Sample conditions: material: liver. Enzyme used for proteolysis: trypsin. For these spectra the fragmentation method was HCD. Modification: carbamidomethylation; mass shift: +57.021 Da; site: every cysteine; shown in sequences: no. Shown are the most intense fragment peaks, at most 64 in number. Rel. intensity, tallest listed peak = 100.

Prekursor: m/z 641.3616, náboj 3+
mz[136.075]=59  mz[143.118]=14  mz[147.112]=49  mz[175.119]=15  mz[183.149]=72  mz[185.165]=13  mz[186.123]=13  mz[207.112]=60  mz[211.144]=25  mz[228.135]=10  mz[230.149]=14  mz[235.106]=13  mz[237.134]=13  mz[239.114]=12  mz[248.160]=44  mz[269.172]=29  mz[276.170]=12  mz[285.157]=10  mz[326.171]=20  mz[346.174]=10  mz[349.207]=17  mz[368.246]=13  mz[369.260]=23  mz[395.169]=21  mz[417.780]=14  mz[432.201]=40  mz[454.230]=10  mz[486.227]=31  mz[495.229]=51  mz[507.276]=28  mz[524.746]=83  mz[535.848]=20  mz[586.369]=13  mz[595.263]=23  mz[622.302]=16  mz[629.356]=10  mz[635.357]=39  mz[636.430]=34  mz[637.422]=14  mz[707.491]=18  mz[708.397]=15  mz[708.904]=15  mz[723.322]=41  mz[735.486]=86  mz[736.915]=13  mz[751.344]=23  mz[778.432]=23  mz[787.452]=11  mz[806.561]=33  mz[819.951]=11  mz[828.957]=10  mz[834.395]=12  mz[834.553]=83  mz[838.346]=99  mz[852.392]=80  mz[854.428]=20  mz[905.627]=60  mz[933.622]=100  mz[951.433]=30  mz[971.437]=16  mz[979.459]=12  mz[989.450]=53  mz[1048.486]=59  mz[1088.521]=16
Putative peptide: VLRPGLVVVHTEDGTTTK
Conf.: 0.99
Elemental formula: C84H144N24O27
Theoretical neutral mass: 1921.0633 Da
Error: -0.2 ppm
Intensity explained: 54%
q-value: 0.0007
Marked peaks: 933.622 b9, 735.486 b7, 834.553 b8, 852.392 y8, 905.627 a9, 989.450 y9, 495.229 y9²⁺, 147.112 y1, 248.160 y2, 635.357 precursor-H2O³⁺, 806.561 a8, 486.227 y9-H2O²⁺, 507.276 y5, 751.344 y7, 778.432 b15-H2O²⁺, 369.260 b3, 535.848 b10²⁺, 707.491 a7, 349.207 y3, 622.302 y6, 1088.521 y10, 971.437 y9-H2O, 708.904 b13²⁺ 13C, 708.397 b13²⁺, 417.780 b8²⁺, 230.149 y2-H2O, 736.915 b14²⁺, 368.246 b7²⁺, 185.165 a2, 237.134 internal-VH, 586.369 b11²⁺, 239.114 internal-HT, 828.957 b16-H2O²⁺